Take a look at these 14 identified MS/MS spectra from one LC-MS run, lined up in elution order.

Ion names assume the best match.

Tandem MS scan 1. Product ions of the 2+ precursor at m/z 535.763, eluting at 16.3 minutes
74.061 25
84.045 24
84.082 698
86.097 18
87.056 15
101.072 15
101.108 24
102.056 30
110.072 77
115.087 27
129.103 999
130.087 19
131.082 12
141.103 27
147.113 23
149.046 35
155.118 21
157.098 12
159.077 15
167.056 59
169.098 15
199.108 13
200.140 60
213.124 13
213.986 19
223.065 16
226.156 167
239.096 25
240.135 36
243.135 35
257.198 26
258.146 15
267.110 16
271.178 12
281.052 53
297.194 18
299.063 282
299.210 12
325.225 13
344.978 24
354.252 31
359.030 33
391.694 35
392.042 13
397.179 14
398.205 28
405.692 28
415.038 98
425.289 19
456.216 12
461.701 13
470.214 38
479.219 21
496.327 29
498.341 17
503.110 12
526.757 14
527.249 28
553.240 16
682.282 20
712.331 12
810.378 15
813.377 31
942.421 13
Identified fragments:
| m/z | ion |
|---|---|
| 74.061 | Imm-T |
| 84.045 | Imm-E-18 |
| 84.082 | Imm-K-17 |
| 86.097 | Imm-L/I |
| 101.072 | Imm-Q |
| 101.108 | a1 |
| 102.056 | Imm-E |
| 110.072 | Imm-H |
| 240.135 | b2-18 |
| 243.135 | y2-18 |
| 258.146 | b2 |
| 397.179 | b7-17^2+ |
| 398.205 | y3 |
| 405.692 | b7^2+ |
| 461.701 | b8-17^2+ |
| 470.214 | b8^2+ |
| 526.757 | parent-18^2+ |
| 527.249 | y4 |
| 712.331 | y6 |
| 810.378 | b7 |
| 813.377 | y7 |
| 942.421 | y8 |
Proposed sequence: KETGQEHEL
Chance of being right: 0.90

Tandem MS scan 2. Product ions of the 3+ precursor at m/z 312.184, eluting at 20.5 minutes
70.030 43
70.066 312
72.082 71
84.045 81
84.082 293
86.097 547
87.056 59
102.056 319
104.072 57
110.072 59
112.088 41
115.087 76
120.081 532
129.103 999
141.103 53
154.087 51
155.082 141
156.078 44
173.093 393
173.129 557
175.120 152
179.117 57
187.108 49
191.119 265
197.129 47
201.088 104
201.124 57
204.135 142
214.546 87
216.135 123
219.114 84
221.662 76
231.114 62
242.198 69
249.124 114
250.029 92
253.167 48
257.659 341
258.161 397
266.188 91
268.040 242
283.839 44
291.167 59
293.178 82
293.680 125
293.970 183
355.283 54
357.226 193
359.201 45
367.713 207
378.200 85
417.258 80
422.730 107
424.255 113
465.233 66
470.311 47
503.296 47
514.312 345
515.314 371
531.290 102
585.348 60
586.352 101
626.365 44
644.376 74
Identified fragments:
| m/z | ion |
|---|---|
| 84.082 | Imm-K-17 |
| 86.097 | Imm-L/I |
| 112.088 | Imm-R-17 |
| 173.129 | a2 |
| 179.117 | b3^2+ |
| 187.108 | y2-17 |
| 201.124 | b2 |
| 204.135 | y2 |
| 291.167 | y3 |
| 357.226 | b3 |
| 359.201 | y7-17^2+ |
| 367.713 | y7^2+ |
| 378.200 | y4 |
| 424.255 | y8^2+ |
| 465.233 | y5 |
| 470.311 | b4 |
| 626.365 | b6-18 |
| 644.376 | b6 |
Proposed sequence: SLRISSSKG
Chance of being right: 0.99

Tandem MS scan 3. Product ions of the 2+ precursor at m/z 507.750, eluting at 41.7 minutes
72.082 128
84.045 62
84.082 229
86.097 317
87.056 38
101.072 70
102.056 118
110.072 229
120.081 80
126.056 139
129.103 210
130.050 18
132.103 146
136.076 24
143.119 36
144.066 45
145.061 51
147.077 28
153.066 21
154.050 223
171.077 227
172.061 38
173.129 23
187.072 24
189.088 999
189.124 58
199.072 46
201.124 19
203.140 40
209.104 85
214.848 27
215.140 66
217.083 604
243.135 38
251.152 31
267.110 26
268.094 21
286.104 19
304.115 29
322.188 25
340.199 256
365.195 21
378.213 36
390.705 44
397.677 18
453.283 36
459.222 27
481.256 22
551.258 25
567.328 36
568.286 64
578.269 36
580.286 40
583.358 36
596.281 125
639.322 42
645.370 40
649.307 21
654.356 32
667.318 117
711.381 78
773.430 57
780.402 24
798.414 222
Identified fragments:
| m/z | ion |
|---|---|
| 84.045 | Imm-E-18 |
| 86.097 | Imm-L/I |
| 87.056 | Imm-N |
| 102.056 | Imm-E |
| 110.072 | Imm-H |
| 132.103 | y1 |
| 145.061 | int. SG |
| 189.088 | a2 |
| 199.072 | b2-18 |
| 203.140 | y2 |
| 209.104 | int. HA |
| 217.083 | b2 |
| 251.152 | int. LH |
| 286.104 | b3-18 |
| 304.115 | b3 |
| 322.188 | y3-18 |
| 340.199 | y3 |
| 365.195 | int. NLH |
| 390.705 | y8-18^2+ |
| 397.677 | b8-18^2+ |
| 453.283 | y4 |
| 567.328 | y5 |
| 654.356 | y6 |
| 711.381 | y7 |
| 780.402 | y8-18 |
| 798.414 | y8 |
Proposed sequence: SESGSNLHAL
Chance of being right: 0.99

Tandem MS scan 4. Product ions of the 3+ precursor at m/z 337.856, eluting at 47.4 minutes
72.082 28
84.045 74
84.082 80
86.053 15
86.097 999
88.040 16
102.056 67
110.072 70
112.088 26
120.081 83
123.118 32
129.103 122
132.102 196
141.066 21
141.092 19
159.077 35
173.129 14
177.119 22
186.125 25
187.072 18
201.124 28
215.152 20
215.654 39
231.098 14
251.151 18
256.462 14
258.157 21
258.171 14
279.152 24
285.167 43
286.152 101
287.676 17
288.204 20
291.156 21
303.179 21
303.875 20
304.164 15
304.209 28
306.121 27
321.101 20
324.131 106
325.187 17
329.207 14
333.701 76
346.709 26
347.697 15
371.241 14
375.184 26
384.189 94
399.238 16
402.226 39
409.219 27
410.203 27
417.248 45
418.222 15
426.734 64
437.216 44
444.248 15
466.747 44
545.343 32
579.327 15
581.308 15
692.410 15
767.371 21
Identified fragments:
| m/z | ion |
|---|---|
| 84.045 | Imm-E-18 |
| 84.082 | Imm-K-17 |
| 86.097 | Imm-L/I |
| 88.040 | Imm-D |
| 102.056 | Imm-E |
| 110.072 | Imm-H |
| 132.102 | y1 |
| 159.077 | a2 |
| 187.072 | b2 |
| 251.151 | int. HL |
| 306.121 | b3-18 |
| 324.131 | b3 |
| 375.184 | b7-18^2+ |
| 384.189 | b7^2+ |
| 409.219 | a4 |
| 437.216 | b4 |
| 444.248 | int. LKSD |
| 767.371 | b7 |
Proposed sequence: GEHLKSDLL
Chance of being right: 0.98

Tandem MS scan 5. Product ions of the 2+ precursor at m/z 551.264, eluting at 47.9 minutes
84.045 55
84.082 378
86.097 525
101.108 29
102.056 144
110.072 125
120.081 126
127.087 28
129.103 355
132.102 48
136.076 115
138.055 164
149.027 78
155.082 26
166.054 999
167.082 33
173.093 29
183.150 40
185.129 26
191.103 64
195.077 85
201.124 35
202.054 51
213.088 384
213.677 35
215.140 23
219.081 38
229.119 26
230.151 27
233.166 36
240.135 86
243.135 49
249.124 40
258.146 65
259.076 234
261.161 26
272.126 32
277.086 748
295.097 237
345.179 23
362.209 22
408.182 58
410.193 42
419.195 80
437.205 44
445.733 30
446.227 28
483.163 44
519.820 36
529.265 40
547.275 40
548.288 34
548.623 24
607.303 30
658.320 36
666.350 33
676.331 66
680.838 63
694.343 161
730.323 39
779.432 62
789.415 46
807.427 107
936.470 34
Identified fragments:
| m/z | ion |
|---|---|
| 84.045 | Imm-E-18 |
| 84.082 | Imm-K-17 |
| 86.097 | Imm-L/I |
| 101.108 | a1 |
| 102.056 | Imm-E |
| 120.081 | Imm-F |
| 166.054 | y1 |
| 215.140 | int. IE-28 |
| 230.151 | a2 |
| 233.166 | int. FI-28 |
| 240.135 | b2-18 |
| 243.135 | int. IE |
| 249.124 | int. TF |
| 258.146 | b2 |
| 261.161 | int. FI |
| 277.086 | y2-18 |
| 295.097 | y2 |
| 345.179 | b3 |
| 362.209 | int. TFI |
| 408.182 | y3 |
| 437.205 | int. STTF |
| 446.227 | b4 |
| 529.265 | b5-18 |
| 547.275 | b5 |
| 666.350 | a6 |
| 676.331 | b6-18 |
| 694.343 | b6 |
| 779.432 | a7 |
| 789.415 | b7-18 |
| 807.427 | b7 |
| 936.470 | b8 |
Proposed sequence: KESTTFIEM(ox)
Chance of being right: 0.99

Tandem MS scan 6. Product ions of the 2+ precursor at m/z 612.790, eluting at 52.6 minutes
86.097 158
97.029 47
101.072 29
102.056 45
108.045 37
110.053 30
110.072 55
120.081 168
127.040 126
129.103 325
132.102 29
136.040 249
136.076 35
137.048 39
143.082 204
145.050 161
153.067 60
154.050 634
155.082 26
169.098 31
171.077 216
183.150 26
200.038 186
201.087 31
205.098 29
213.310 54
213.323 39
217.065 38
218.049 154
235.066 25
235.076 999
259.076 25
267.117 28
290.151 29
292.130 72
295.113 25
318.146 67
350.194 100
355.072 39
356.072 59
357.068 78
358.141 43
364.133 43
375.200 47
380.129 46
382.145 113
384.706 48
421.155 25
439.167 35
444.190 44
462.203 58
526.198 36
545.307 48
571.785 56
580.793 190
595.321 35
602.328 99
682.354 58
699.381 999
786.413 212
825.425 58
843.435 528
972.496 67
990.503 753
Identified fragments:
| m/z | ion |
|---|---|
| 86.097 | Imm-L/I |
| 102.056 | Imm-E |
| 120.081 | Imm-F |
| 155.082 | int. PG |
| 171.077 | b2-64 |
| 201.087 | y2-18 |
| 205.098 | int. FG |
| 217.065 | b2-18 |
| 235.076 | b2 |
| 267.117 | int. M(ox)F-28 |
| 292.130 | int. FGS |
| 295.113 | int. M(ox)F |
| 318.146 | b3-64 |
| 350.194 | y7^2+ |
| 364.133 | b3-18 |
| 375.200 | y3 |
| 382.145 | b3 |
| 384.706 | y8-18^2+ |
| 421.155 | b4-18 |
| 439.167 | b4 |
| 462.203 | b5-64 |
| 526.198 | b5 |
| 545.307 | y5 |
| 580.793 | parent-64^2+ |
| 602.328 | y6 |
| 682.354 | y7-17 |
| 699.381 | y7 |
| 786.413 | y8 |
| 825.425 | y9-18 |
| 843.435 | y9 |
| 972.496 | y10-18 |
| 990.503 | y10 |
Proposed sequence: SM(ox)FGSPGGLREA
Chance of being right: 0.99

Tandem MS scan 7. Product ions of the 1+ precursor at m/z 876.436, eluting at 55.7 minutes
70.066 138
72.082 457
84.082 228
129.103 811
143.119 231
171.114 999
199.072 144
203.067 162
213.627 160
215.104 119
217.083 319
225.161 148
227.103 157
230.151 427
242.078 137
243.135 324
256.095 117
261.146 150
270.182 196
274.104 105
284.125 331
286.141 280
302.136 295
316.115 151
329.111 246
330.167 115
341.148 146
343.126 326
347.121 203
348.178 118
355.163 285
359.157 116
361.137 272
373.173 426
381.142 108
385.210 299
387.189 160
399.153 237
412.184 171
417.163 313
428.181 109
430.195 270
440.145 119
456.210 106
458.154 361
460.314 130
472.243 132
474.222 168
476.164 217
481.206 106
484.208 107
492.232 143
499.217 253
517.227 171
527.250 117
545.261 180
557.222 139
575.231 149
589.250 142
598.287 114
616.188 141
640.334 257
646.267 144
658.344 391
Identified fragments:
| m/z | ion |
|---|---|
| 72.082 | Imm-V |
| 143.119 | a2 |
| 171.114 | b2 |
| 243.135 | y2-18 |
| 256.095 | int. GSE-18 |
| 261.146 | y2 |
| 270.182 | b3 |
| 274.104 | int. GSE |
| 284.125 | int. VDS-18 |
| 286.141 | int. AVD |
| 302.136 | int. VDS |
| 330.167 | y3-18 |
| 347.121 | int. DSGS |
| 348.178 | y3 |
| 359.157 | int. VDSG |
| 361.137 | int. SGSE |
| 373.173 | int. AVDS |
| 385.210 | b4 |
| 387.189 | y4-18 |
| 472.243 | b5 |
| 474.222 | y5-18 |
| 492.232 | y5 |
| 589.250 | y6-18 |
| 598.287 | b7-18 |
Proposed sequence: VAVDSGSEL
Chance of being right: 0.99

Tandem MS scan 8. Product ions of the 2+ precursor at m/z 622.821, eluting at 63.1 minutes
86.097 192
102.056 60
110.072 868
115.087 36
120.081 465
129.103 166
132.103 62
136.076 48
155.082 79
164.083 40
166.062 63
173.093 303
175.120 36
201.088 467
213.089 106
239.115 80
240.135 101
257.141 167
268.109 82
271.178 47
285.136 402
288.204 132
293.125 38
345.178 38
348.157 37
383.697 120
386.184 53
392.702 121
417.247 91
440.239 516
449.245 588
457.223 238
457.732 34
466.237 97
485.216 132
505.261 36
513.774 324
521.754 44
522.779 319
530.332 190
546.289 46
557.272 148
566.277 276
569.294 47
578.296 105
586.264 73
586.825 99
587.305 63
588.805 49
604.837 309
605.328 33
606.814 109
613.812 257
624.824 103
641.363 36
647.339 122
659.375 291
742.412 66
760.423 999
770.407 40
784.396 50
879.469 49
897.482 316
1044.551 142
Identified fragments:
| m/z | ion |
|---|---|
| 86.097 | Imm-L/I |
| 102.056 | Imm-E |
| 110.072 | Imm-H |
| 120.081 | Imm-F |
| 132.103 | y1 |
| 173.093 | a2 |
| 201.088 | b2 |
| 239.115 | int. HT |
| 257.141 | int. FH-28 |
| 271.178 | y2-17 |
| 285.136 | int. FH |
| 288.204 | y2 |
| 348.157 | b3 |
| 386.184 | int. FHT |
| 417.247 | y3 |
| 440.239 | y7-18^2+ |
| 449.245 | y7^2+ |
| 457.223 | a4 |
| 485.216 | b4 |
| 513.774 | y8-18^2+ |
| 522.779 | y8^2+ |
| 530.332 | y4 |
| 557.272 | b9^2+ |
| 578.296 | y9-18^2+ |
| 586.264 | b5 |
| 587.305 | y9^2+ |
| 613.812 | parent-18^2+ |
| 641.363 | y5-18 |
| 659.375 | y5 |
| 742.412 | y6-18 |
| 760.423 | y6 |
| 879.469 | y7-18 |
| 897.482 | y7 |
| 1044.551 | y8 |
Proposed sequence: AEFHTELERL
Chance of being right: 0.99

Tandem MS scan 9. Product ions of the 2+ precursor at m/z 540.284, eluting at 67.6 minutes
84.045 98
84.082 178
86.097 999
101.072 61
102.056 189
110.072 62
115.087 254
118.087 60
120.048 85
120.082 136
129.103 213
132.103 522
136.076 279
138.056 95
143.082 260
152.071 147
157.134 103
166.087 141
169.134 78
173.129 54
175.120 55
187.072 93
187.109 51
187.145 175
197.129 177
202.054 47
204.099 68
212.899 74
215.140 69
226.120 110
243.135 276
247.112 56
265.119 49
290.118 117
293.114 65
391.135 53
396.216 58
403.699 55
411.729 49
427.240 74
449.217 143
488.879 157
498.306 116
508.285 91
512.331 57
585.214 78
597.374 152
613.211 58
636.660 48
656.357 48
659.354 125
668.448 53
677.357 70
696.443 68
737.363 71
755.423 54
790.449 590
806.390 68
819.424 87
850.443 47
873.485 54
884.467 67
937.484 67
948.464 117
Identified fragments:
| m/z | ion |
|---|---|
| 84.045 | Imm-E-18 |
| 86.097 | Imm-L/I |
| 102.056 | Imm-E |
| 115.087 | a2 |
| 132.103 | y1 |
| 136.076 | Imm-Y |
| 143.082 | b2 |
| 226.120 | b3-64 |
| 243.135 | y2-18 |
| 265.119 | int. YE-28 |
| 290.118 | b3 |
| 293.114 | int. YE |
| 508.285 | parent-64^2+ |
| 656.357 | b6 |
| 659.354 | int. PRIYE |
| 755.423 | b7-64 |
| 790.449 | y6 |
| 819.424 | b7 |
| 873.485 | y7-64 |
| 884.467 | b8-64 |
| 937.484 | y7 |
| 948.464 | b8 |
Proposed sequence: AAM(ox)PRIYEL
Chance of being right: 0.99

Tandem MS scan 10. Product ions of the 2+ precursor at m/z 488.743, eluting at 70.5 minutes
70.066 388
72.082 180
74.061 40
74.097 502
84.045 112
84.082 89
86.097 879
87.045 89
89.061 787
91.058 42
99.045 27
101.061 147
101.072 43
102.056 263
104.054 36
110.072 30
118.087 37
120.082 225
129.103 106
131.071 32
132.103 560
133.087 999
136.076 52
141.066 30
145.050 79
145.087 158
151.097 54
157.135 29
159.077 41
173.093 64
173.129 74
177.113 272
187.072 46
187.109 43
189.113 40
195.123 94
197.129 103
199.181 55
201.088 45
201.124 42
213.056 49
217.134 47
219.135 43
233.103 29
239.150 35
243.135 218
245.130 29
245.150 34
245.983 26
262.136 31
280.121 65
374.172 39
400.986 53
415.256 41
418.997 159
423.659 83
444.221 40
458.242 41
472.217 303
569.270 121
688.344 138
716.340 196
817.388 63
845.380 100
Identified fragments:
| m/z | ion |
|---|---|
| 70.066 | Imm-P |
| 84.045 | Imm-E-18 |
| 86.097 | Imm-L/I |
| 102.056 | Imm-E |
| 120.082 | Imm-F |
| 132.103 | y1 |
| 243.135 | y2-18 |
| 374.172 | int. EPF |
| 444.221 | a4 |
| 472.217 | b4 |
| 569.270 | b5 |
| 688.344 | a6 |
| 716.340 | b6 |
| 817.388 | a7 |
| 845.380 | b7 |
Proposed sequence: REGEPFEL
Chance of being right: 0.95

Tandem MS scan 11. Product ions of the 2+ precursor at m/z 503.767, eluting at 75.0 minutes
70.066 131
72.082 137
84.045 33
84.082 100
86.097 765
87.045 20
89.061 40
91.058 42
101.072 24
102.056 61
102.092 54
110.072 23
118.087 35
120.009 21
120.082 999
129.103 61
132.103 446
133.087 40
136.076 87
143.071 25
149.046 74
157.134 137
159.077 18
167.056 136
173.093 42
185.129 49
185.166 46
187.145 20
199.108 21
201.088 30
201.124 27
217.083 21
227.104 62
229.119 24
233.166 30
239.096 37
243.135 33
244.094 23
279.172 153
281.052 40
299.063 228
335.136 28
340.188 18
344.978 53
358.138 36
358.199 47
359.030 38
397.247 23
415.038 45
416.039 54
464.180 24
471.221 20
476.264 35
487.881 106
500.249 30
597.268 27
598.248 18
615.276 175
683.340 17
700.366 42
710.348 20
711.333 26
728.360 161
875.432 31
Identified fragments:
| m/z | ion |
|---|---|
| 84.045 | Imm-E-18 |
| 84.082 | Imm-K-17 |
| 86.097 | Imm-L/I |
| 102.056 | Imm-E |
| 120.082 | Imm-F |
| 132.103 | y1 |
| 201.124 | int. DI-28 |
| 229.119 | int. DI |
| 244.094 | int. EN |
| 279.172 | y2 |
| 358.138 | int. NGAD |
| 500.249 | b5 |
| 597.268 | b6-18 |
| 598.248 | b6-17 |
| 615.276 | b6 |
| 700.366 | a7 |
| 710.348 | b7-18 |
| 711.333 | b7-17 |
| 728.360 | b7 |
| 875.432 | b8 |
Proposed sequence: KENGADIFL
Chance of being right: 0.99

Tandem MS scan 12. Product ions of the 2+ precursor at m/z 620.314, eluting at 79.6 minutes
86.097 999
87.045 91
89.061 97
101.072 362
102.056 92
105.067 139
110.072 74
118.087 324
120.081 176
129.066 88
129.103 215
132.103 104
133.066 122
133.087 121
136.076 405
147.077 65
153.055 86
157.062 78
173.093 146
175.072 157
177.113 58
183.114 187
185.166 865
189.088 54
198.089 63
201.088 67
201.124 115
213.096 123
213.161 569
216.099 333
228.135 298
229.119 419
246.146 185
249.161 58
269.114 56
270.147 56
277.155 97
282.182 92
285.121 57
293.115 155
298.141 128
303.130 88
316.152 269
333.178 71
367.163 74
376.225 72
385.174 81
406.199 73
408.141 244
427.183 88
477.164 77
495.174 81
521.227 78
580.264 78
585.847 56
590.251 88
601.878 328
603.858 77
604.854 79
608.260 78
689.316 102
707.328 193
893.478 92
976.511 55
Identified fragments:
| m/z | ion |
|---|---|
| 86.097 | Imm-L/I |
| 101.072 | Imm-Q |
| 102.056 | Imm-E |
| 118.087 | y1 |
| 136.076 | Imm-Y |
| 147.077 | int. SS-28 |
| 157.062 | int. SS-18 |
| 175.072 | int. SS |
| 183.114 | int. SL-18 |
| 185.166 | a2 |
| 198.089 | int. SQ-18 |
| 201.124 | int. SL |
| 213.161 | b2 |
| 216.099 | int. SQ |
| 228.135 | y2-18 |
| 229.119 | y2-17 |
| 246.146 | y2 |
| 249.161 | int. LY-28 |
| 277.155 | int. LY |
| 285.121 | int. SSQ-18 |
| 293.115 | int. YE |
| 303.130 | int. SSQ |
| 316.152 | y3-17 |
| 333.178 | y3 |
| 376.225 | b3 |
| 406.199 | int. LYE |
| 408.141 | int. YED |
| 495.174 | int. YEDS |
| 521.227 | int. LYED |
| 689.316 | b6-18 |
| 707.328 | b6 |
Proposed sequence: VLYEDSLSSQV
Chance of being right: 0.99

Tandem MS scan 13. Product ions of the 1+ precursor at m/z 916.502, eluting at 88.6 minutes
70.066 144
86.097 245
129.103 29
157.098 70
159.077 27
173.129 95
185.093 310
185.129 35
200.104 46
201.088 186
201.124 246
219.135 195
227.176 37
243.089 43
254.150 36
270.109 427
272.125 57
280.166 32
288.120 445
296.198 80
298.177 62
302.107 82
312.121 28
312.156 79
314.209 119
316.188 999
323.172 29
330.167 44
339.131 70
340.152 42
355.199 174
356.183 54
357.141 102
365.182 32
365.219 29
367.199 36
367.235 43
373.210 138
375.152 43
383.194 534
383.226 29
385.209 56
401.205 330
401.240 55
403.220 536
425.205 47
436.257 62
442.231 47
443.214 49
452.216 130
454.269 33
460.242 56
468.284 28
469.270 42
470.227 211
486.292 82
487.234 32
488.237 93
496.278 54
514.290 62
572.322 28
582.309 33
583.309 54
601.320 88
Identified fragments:
| m/z | ion |
|---|---|
| 70.066 | Imm-P |
| 86.097 | Imm-L/I |
| 157.098 | int. SP-28 |
| 185.093 | int. SP |
| 201.088 | b2 |
| 201.124 | y2-18 |
| 219.135 | y2 |
| 227.176 | int. II |
| 272.125 | int. SPS |
| 288.120 | b3 |
| 296.198 | int. SII-18 |
| 298.177 | y3-18 |
| 312.156 | int. ESI-18 |
| 314.209 | int. SII |
| 316.188 | y3 |
| 330.167 | int. ESI |
| 373.210 | a4 |
| 383.194 | b4-18 |
| 385.209 | y4-18 |
| 401.205 | b4 |
| 401.240 | int. SIIS |
| 403.220 | y4 |
| 486.292 | a5 |
| 496.278 | b5-18 |
| 514.290 | b5 |
| 583.309 | b6-18 |
| 601.320 | b6 |
Proposed sequence: AESIISPSL
Chance of being right: 0.99

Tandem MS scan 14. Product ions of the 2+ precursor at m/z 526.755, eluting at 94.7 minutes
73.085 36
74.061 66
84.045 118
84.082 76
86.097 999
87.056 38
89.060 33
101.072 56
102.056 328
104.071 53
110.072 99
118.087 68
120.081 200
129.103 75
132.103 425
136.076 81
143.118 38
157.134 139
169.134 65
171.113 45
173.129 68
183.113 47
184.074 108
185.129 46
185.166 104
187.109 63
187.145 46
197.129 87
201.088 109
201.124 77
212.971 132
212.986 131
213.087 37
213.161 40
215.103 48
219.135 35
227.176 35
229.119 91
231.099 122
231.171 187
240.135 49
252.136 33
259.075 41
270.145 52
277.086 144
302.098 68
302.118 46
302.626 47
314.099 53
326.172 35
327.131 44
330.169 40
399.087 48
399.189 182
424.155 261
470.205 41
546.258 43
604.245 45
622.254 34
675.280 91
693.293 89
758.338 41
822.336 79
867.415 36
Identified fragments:
| m/z | ion |
|---|---|
| 74.061 | Imm-T |
| 84.045 | Imm-E-18 |
| 86.097 | Imm-L/I |
| 102.056 | Imm-E |
| 120.081 | Imm-F |
| 132.103 | y1 |
| 201.088 | int. AE |
| 201.124 | int. EV-28 |
| 213.087 | b2-64 |
| 213.161 | y2-18 |
| 229.119 | int. EV |
| 231.171 | y2 |
| 252.136 | int. PTA-18 |
| 259.075 | b2-18 |
| 270.145 | int. PTA |
| 277.086 | b2 |
| 399.189 | int. PTAE |
| 424.155 | b3 |
| 604.245 | b5-18 |
| 622.254 | b5 |
| 675.280 | b6-18 |
| 693.293 | b6 |
| 758.338 | b7-64 |
| 822.336 | b7 |
Proposed sequence: M(ox)EFPTAEVL
Chance of being right: 0.99

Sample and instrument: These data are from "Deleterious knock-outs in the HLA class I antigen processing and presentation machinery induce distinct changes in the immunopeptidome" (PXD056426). The sample was sourced from Homo sapiens. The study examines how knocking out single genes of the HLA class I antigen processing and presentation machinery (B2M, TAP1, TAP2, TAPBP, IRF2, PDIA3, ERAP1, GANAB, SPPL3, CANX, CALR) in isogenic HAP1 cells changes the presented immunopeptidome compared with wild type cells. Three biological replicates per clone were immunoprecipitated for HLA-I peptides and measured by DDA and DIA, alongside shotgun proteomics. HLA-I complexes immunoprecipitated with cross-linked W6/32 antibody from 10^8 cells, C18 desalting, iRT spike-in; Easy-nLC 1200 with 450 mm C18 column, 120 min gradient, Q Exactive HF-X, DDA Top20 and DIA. Conditions of this sample: strain: HAP1; material: cultured cells; extract: HLA class I immunopeptides (W6/32 immunoprecipitation). The peptides under study were measured in the absence of a protease digestion step. Spectra were acquired by HCD fragmentation.